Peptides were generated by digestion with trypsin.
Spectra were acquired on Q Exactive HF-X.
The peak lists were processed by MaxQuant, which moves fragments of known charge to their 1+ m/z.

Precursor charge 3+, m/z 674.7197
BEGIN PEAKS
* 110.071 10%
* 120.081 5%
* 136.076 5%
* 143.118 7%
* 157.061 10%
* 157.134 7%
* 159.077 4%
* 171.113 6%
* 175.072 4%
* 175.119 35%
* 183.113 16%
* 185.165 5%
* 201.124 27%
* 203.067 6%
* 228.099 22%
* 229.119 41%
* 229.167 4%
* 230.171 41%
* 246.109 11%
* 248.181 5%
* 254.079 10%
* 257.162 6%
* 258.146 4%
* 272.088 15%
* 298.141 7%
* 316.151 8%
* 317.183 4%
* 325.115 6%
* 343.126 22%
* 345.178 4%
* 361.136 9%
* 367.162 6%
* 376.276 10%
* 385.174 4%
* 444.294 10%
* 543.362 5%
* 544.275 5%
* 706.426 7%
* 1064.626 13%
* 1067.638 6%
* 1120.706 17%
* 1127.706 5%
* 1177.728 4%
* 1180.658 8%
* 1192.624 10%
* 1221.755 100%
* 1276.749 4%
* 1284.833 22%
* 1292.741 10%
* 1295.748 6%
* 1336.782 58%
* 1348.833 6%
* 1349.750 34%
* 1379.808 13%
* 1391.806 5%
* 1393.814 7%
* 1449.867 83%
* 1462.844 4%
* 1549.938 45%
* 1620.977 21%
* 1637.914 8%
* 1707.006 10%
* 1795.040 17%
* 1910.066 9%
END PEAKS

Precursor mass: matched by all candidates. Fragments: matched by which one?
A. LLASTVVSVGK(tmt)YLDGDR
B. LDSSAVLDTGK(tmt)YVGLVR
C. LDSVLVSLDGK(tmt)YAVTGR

LDSSAVLDTGK(tmt)YVGLVR, choice B.

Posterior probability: 99%
Assigned peaks: 175.12 -> y1 +R, 444.29 -> y4 +GLV, 543.36 -> y5 +V, 706.43 -> y6 +Y, 1120.71 -> y8 +GK(tmt), 1221.76 -> y9 +T, 1336.78 -> y10 +D, 1449.87 -> y11 +L, 1707.01 -> y14 +SAV, 229.12 -> b2 +LD, 316.15 -> b3 +S, 257.16 -> y2-17, 298.14 -> b3-18, 385.17 -> b4-18, 201.12 -> a2, 143.12 -> int AV-28, 157.06 -> int SS-18, 159.08 -> int SA, 171.11 -> int AV, 175.07 -> int SS, 203.07 -> int DS, 228.10 -> int SSA-18, 246.11 -> int SSA, 258.15 -> int SAV, 345.18 -> int SSAV, 361.14 -> int DSSA, 136.08 -> imm Y, 230.17 -> whole tag